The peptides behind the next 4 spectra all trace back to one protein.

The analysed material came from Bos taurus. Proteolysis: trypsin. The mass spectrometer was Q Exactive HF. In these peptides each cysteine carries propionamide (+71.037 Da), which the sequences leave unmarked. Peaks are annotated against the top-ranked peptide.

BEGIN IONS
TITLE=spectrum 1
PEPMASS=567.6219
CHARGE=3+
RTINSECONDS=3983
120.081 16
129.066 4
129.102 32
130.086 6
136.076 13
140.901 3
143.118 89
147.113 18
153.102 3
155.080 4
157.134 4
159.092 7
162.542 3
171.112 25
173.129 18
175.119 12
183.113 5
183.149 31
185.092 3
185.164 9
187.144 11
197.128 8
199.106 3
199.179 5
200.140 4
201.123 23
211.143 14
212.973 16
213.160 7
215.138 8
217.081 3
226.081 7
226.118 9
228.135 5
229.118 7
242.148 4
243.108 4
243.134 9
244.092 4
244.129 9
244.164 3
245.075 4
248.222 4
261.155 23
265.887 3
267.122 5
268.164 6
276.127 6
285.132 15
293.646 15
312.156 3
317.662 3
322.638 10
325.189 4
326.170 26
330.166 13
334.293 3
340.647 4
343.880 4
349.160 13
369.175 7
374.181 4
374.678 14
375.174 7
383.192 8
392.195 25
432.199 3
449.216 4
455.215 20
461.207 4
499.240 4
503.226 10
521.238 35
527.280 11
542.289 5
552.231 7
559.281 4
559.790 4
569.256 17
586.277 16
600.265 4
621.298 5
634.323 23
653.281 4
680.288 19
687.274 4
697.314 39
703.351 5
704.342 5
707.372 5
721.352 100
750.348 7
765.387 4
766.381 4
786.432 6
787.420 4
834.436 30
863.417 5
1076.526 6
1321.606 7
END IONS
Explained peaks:
| m/z | ion |
|---|---|
| 147.113 | y1 |
| 261.155 | y2 |
| 392.195 | y3 |
| 521.238 | y4 |
| 634.323 | y5 |
| 317.662 | y5²⁺ |
| 721.352 | y6 |
| 834.436 | y7 |
| 1076.526 | y9 |
| 171.112 | b2 |
| 268.164 | b3 |
| 129.102 | y1-H2O |
| 130.086 | y1-NH3 |
| 244.129 | y2-NH3 |
| 375.174 | y3-NH3 |
| 503.226 | y4-H2O |
| 703.351 | y6-H2O |
| 153.102 | b2-H2O |
| 143.118 | a2 |
| 312.156 | int(SLE-H2O) |
| 326.170 | int(PID) |
| 330.166 | int(SLE) |
| 455.215 | int(PIDE) |
| 461.207 | int(SLEM) |
| 569.256 | int(PIDEN) |
| 697.314 | int(PIDENQ) |
Putative IDs:
1) GLPIDENQLSLEMNK 99%

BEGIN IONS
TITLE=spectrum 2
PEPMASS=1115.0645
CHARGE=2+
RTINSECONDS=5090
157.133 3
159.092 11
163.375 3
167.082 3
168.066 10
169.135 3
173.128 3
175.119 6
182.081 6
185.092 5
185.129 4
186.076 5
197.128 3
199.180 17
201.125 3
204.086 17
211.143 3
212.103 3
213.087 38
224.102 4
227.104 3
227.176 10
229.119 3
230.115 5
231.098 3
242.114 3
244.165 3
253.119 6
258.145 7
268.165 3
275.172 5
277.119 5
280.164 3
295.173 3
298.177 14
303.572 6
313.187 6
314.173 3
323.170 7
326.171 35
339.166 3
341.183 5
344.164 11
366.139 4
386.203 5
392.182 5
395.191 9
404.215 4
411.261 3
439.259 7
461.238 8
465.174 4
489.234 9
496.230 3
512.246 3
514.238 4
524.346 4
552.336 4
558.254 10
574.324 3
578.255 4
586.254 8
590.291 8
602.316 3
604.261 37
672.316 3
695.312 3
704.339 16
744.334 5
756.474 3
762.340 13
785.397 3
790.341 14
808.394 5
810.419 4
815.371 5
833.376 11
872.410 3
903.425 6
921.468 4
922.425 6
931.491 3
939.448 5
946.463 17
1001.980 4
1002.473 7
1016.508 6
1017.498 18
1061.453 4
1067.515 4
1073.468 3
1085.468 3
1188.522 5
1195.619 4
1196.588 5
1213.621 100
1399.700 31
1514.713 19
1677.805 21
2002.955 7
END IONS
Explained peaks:
| m/z | ion |
|---|---|
| 275.172 | y2 |
| 404.215 | y3 |
| 590.291 | y4 |
| 704.339 | y5 |
| 833.376 | y6 |
| 946.463 | y7 |
| 1017.498 | y8 |
| 1213.621 | y10 |
| 1399.700 | y11 |
| 1514.713 | y12 |
| 1677.805 | y13 |
| 2002.955 | y16 |
| 1001.980 | y16²⁺ |
| 227.176 | b2 |
| 439.259 | b4 |
| 552.336 | b5 |
| 1016.508 | b8 |
| 258.145 | y2-NH3 |
| 386.203 | y3-H2O |
| 815.371 | y6-H2O |
| 1195.619 | y10-H2O |
| 1196.588 | y10-NH3 |
| 199.180 | a2 |
| 411.261 | a4 |
| 524.346 | a5 |
| 157.133 | int(AL-CO) |
| 169.135 | int(PV-CO) |
| 185.092 | int(PD-CO) |
| 185.129 | int(AL) |
| 197.128 | int(PV) |
| 201.125 | int(DI-CO) |
| 211.143 | int(LP) |
| 213.087 | int(PD) |
| 229.119 | int(DI) |
| 268.165 | int(PVA) |
| 314.173 | int(ALE) |
| 326.171 | int(LPD) |
| 392.182 | int(DIY) |
| 465.174 | int(YDW) |
| 489.234 | int(PDIY) |
| 604.261 | int(PDIYD) |
| 790.341 | int(PDIYDW) |
| 159.092 | imm(W) |
| 1002.473 | y16²⁺ 13C |
Putative IDs:
1) LLPDIYDWPVALENWEQK 99%

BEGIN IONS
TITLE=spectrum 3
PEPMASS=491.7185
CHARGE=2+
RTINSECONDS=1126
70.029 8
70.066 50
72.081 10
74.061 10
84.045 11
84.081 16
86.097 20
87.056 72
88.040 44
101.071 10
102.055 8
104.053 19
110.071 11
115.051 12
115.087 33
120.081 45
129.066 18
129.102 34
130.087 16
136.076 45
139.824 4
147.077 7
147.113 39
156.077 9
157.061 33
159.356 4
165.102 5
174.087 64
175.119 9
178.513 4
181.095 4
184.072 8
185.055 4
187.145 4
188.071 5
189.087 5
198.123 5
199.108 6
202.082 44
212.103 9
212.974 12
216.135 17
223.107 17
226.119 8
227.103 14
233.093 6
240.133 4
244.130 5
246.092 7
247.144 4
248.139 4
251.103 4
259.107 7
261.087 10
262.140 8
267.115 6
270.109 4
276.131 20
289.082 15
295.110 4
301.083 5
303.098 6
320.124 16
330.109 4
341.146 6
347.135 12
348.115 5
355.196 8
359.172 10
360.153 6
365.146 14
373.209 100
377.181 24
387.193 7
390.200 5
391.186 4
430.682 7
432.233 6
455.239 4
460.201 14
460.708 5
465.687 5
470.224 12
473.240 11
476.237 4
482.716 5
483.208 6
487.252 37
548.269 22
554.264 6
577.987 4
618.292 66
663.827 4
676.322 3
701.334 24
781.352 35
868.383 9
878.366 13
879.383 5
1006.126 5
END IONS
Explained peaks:
| m/z | ion |
|---|---|
| 147.113 | y1 |
| 373.209 | y3 |
| 487.252 | y4 |
| 244.130 | y4²⁺ |
| 618.292 | y5 |
| 781.352 | y6 |
| 868.383 | y7 |
| 202.082 | b2 |
| 365.146 | b3 |
| 129.102 | y1-H2O |
| 130.087 | y1-NH3 |
| 355.196 | y3-H2O |
| 470.224 | y4-NH3 |
| 184.072 | b2-H2O |
| 185.055 | b2-NH3 |
| 347.135 | b3-H2O |
| 348.115 | b3-NH3 |
| 87.056 | a1 |
| 174.087 | a2 |
| 482.716 | p-H2O²⁺ |
| 483.208 | p-NH3²⁺ |
| 199.108 | int(PE-CO) |
| 212.103 | int(NP) |
| 223.107 | int(SY-CO) |
| 227.103 | int(PE) |
| 233.093 | int(SY-H2O) |
| 246.092 | int(MN) |
| 251.103 | int(SY) |
| 267.115 | int(YM-CO) |
| 295.110 | int(YM) |
| 341.146 | int(NPE) |
| 70.066 | imm(P) |
| 84.045 | imm(E-H2O) |
| 84.081 | imm(K-NH3) |
| 102.055 | imm(E) |
| 104.053 | imm(M) |
| 136.076 | imm(Y) |
Putative IDs:
1) NSYMNPEK 99%

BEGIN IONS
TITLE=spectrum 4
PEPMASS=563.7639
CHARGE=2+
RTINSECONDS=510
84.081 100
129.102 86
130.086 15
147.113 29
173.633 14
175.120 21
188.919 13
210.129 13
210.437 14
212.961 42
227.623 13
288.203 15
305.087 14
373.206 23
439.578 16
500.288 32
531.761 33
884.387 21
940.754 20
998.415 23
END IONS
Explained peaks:
| m/z | ion |
|---|---|
| 147.113 | y1 |
| 373.206 | y3 |
| 884.387 | y7 |
| 998.415 | y8 |
| 129.102 | y1-H2O |
| 130.086 | y1-NH3 |
| 531.761 | p-CH4SO²⁺ |
| 84.081 | imm(K-NH3) |
Putative IDs:
1) KNSYM(ox)NPEK 99%

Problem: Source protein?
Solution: Neprilysin (MME, E1BPL8).

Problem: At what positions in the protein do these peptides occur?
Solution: LLPDIYDWPVALENWEQK (160-177), GLPIDENQLSLEMNK (261-275), KNSYMNPEK (737-745), NSYMNPEK (738-745).

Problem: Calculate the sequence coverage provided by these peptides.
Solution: 42 of 750 residues, which is 6%.